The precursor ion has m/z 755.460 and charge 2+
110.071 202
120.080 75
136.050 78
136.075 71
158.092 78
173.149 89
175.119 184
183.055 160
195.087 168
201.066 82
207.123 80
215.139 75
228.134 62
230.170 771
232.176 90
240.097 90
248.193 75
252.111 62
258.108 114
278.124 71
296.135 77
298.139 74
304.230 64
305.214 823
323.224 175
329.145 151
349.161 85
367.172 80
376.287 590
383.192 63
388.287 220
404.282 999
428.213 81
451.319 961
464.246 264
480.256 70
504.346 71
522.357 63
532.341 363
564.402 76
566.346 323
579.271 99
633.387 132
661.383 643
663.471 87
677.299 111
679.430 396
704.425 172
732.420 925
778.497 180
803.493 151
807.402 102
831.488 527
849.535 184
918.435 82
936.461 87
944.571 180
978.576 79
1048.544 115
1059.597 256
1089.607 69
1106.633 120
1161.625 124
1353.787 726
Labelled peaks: 404.282 is b1, 451.319 is y1, 732.420 is b4, 305.214 is cleaved tag, 661.383 is b3, 376.287 is a1, 831.488 is b5, 679.430 is y3, 532.341 is b2, 566.346 is y2, 1059.597 is b7, 849.535 is y5, 944.571 is b6, 778.497 is y4, 704.425 is a4, 803.493 is a5, 329.145 is internal QEA, 633.387 is a3, 1106.633 is y7, 258.108 is internal QE, 240.097 is internal QE-18, 428.213 is internal QEAV, 978.576 is y6, 504.346 is a2, 1089.607 is y7-17
Potential peptides:
- (tmtpro)-VQEAVLDK(tmtpro) (near certain, 99%)
Modifications: a TMTpro tag on the N-terminus and a TMTpro tag on K8
Molecular formula: C55[13C]14H118N12[15N]4O20
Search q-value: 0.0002
From protein: Golgi phosphoprotein 3 (Golph3, Q9CRA5)
Protein's organism: Mus musculus
Precursor neutral mass: 1508.905 Da

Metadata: Sample from Mus musculus. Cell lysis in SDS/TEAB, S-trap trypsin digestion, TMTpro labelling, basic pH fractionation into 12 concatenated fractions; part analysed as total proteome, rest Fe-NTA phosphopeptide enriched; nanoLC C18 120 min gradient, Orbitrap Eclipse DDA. The proteins were cleaved with trypsin.